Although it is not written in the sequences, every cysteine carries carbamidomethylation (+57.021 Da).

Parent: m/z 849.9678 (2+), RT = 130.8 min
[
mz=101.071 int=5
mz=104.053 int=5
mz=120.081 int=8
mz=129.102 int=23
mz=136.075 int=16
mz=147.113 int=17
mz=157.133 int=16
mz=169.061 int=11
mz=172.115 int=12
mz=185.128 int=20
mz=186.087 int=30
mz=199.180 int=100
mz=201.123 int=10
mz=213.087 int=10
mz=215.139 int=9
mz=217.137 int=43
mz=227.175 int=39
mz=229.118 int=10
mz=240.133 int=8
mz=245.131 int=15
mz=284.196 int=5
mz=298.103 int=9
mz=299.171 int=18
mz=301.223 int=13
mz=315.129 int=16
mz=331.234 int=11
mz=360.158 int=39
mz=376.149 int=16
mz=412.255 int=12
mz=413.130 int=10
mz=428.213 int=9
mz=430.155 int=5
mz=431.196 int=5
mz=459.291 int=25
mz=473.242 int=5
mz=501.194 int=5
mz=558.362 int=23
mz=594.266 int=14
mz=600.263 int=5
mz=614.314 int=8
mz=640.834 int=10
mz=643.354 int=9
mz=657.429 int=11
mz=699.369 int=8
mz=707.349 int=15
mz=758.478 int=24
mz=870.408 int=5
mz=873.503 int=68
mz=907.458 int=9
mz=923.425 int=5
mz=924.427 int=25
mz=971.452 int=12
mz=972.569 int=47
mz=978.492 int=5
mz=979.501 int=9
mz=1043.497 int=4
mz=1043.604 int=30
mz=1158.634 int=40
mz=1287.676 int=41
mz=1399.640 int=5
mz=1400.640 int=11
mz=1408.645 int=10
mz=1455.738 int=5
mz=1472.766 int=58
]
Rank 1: IIGQDEAVDTVVQAIK [very strong]
Chemical formula: C74H127N19O26 | Monoisotopic mass: 1697.9200 Da | Precursor mass error: +0.6 ppm | Explained intensity: 60% | Bonds covered: 12 of 15 | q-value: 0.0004 | Stretches of unproven order: D5-E6, A14-I15
Labelled peaks: 147.113 [y(1)] | 331.234 [y(3)] | 459.291 [y(4)] | 558.362 [y(5)] | 657.429 [y(6)] | 758.478 [y(7)] | 873.503 [y(8)] | 972.569 [y(9)] | 1043.604 [y(10)] | 1287.676 [y(12)] | 1472.766 [y(14)] | 227.175 [b(2)] | 284.196 [b(3)] | 412.255 [b(4)] | 129.102 [y(1)-H2O] | 699.369 [y(13)-H2O^2] | 1455.738 [y(14)-NH3] | 924.427 [b(9)-NH3] | 199.180 [a(2)] | 157.133 [internal AI-CO] | 185.128 [internal AI] | 186.087 [internal GQ] | 201.123 [internal TV] | 299.171 [internal IGQ] | 430.155 [internal GQDE] | 101.071 [imm(Q)]

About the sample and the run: Conditions of this sample: organism: microbial mat metagenome (Epsilon- and Gammaproteobacteria); material: filamentous microbial biofilm; setting: shallow-water marine gas vent, about 3 m depth; extract: total protein, Laemmli buffer and urea, in-gel trypsin digest; method: label-free nanoLC-MS/MS, C18, Q Exactive HF, data-dependent acquisition. Proteins were cut into peptides with trypsin.